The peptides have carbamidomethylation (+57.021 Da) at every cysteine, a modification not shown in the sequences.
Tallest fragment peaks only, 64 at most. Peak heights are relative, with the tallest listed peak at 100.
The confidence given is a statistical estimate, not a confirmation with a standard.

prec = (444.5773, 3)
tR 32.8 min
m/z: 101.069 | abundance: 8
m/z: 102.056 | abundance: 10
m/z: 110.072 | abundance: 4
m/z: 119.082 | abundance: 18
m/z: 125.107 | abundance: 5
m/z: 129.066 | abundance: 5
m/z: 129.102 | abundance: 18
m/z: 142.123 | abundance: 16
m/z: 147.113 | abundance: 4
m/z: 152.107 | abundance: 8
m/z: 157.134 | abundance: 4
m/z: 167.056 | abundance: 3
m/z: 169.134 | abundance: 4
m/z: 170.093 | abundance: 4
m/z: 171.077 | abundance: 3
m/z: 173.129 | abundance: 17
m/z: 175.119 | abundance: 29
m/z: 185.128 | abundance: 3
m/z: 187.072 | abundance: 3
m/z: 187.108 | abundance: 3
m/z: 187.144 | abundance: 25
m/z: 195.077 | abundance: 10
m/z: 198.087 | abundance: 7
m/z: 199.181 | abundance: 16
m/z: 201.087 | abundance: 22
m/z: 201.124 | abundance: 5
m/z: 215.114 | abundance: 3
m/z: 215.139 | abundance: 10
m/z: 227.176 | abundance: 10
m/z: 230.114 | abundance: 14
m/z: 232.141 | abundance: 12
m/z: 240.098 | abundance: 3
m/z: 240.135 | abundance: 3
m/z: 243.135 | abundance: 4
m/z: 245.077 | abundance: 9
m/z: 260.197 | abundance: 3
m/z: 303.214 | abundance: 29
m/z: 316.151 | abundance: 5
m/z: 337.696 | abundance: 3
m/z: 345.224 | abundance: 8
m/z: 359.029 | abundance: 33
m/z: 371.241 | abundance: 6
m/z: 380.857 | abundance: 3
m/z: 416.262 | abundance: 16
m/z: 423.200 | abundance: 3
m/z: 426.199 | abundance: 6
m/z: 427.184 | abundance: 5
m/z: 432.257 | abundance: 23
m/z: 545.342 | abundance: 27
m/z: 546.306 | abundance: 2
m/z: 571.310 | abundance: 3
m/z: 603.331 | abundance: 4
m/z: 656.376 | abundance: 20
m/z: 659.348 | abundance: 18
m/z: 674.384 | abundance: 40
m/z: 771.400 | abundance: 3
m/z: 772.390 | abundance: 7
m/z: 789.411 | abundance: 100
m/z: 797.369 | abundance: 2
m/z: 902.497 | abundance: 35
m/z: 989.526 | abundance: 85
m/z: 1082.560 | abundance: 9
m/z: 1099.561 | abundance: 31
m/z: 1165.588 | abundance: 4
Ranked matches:
1) LTQSLDEIEKR (confidence 0.99)
Modifications: none; Calculated mass: 1330.7092 Da; Mass error: +0.6 ppm; Matched intensity: 58%; Bond coverage: 9 of 10; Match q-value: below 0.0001; Neutral mass: 1330.710 Da; Stretches of unproven order: L1-T2
Explained peaks:
102.056: immonium E
173.129: int(SL-CO)
175.119: y1+
187.144: a2+
201.124: int(SL)
215.139: b2+
230.114: int(TQ)
243.135: int(EI)
245.077: int(DE)
303.214: y2+
316.151: int(SLD)
337.696: y5++
432.257: y3+
545.342: y4+
656.376: y5-H2O+
674.384: y5+
771.400: y6-H2O+
772.390: y6-NH3+
789.411: y6+
902.497: y7+
989.526: y8+
Further peaks fit a co-eluting peptide: VKVDEVGGEALGR/3 at m/z 443.58, with y2+ 232.141, y3+ 345.224, y4+ 416.262, b5+ 571.310, y7+ 659.348

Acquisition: Conditions of this sample: organism: Treponema phagedenis; material: cell pellet. The proteins were cleaved with trypsin. Note that the instrument was Q Exactive.